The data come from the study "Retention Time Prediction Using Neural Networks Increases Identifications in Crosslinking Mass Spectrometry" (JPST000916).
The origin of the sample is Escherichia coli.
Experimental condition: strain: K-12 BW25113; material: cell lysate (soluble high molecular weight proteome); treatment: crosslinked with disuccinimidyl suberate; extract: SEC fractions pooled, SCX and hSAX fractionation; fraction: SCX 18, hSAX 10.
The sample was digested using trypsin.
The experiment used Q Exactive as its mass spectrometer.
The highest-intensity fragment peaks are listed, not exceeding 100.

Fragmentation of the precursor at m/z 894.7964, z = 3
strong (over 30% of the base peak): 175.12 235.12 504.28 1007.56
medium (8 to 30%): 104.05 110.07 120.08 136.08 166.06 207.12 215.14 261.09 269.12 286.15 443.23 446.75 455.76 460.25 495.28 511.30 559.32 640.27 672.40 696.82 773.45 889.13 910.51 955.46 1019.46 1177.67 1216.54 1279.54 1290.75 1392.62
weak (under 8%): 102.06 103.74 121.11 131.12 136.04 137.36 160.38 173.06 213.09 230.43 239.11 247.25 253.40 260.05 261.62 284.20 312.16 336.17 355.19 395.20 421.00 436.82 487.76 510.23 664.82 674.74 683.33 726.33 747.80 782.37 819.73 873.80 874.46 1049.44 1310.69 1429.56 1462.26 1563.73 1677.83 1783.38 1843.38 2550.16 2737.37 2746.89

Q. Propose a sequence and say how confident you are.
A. ERPGVM(ox)FADMELIGIPHTIVLGDR (confidence 0.98)

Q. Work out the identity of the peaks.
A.
| m/z | ion |
|---|---|
| 175.12 | y1 |
| 460.25 | y4 |
| 559.32 | y5 |
| 672.40 | y6 |
| 773.45 | y7 |
| 910.51 | y8 |
| 455.76 | y8 2+ |
| 1007.56 | y9 |
| 504.28 | y9 2+ |
| 1177.67 | y11 |
| 1290.75 | y12 |
| 286.15 | b2 |
| 1019.46 | b9 |
| 510.23 | b9 2+ |
| 1279.54 | b11 |
| 640.27 | b11 2+ |
| 1392.62 | b12 |
| 696.82 | b12 2+ |
| 955.46 | b17 2+ |
| 443.23 | y4-NH3 |
| 446.75 | y8-H2O 2+ |
| 495.28 | y9-H2O 2+ |
| 269.12 | b2-NH3 |
| 102.06 | a1 |
| 889.13 | precursor-NH3 3+ |
| 173.06 | GD internal |
| 207.12 | PH-CO internal |
| 215.14 | TI internal |
| 235.12 | PH internal |
| 239.11 | HT internal |
| 261.09 | ME internal |
| 284.20 | LIG internal |
| 336.17 | PHT internal |
| 104.05 | imm(M) |
| 110.07 | imm(H) |
| 120.08 | imm(F) |

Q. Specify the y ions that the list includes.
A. y1, y4, y5, y6, y7, y8, y9, y11 and y12.

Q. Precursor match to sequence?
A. The calculated m/z comes out at 894.7963, for an error of +0.2 ppm.

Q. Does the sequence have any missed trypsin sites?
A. Missed sites: 0.

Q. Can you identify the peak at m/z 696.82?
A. The identity of the m/z 696.82 peak is b12 2+: the first 12 residues (ERPGVMFADMEL), charge 2+.